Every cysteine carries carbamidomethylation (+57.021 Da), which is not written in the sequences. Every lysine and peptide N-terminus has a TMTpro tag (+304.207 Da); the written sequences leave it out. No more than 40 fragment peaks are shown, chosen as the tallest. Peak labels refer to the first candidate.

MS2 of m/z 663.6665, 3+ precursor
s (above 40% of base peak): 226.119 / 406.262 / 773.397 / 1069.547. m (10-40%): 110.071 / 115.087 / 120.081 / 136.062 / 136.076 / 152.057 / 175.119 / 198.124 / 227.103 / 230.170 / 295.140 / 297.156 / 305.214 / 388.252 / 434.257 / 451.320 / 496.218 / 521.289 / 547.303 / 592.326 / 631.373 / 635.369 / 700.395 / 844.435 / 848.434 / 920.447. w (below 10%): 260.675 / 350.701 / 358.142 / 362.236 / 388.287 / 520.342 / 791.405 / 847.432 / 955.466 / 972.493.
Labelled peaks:
- y1, 175.12
- y4, 547.30
- y6, 773.40
- y7, 844.44
- y8, 972.49
- y9, 1069.55
- b1, 406.26
- b3, 631.37
- b4, 791.41
- b5, 920.45
- y8-NH3, 955.47
- PQ-CO internal, 198.12
- PQ internal, 226.12
- EP internal, 227.10
- PQA internal, 297.16
- PEM internal, 358.14
- intact tag, 305.21
What it could be: {"TPQCEPQAPEMLQR": 0.99}
Modified residues: only the fixed ones; Monoisotopic mass: 1987.9780 Da; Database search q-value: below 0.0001; Protein match: Nuclear factor NF-kappa-B p100 subunit (NFKB2, Q00653); Protein positions: 429-442; Organism: Homo sapiens; Measured neutral mass: 1987.978 Da; Order not shown by the fragments: P2-Q3, P9-E10, M11-Q13

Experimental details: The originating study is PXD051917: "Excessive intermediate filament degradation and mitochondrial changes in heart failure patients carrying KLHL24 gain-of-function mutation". Species of origin: Homo sapiens. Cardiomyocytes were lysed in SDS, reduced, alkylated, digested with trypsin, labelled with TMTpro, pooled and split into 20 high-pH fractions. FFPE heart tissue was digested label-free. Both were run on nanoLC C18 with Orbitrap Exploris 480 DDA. Digestion of the proteins employed trypsin. Peptides were fragmented with HCD and the spectra were recorded on Orbitrap Exploris 480.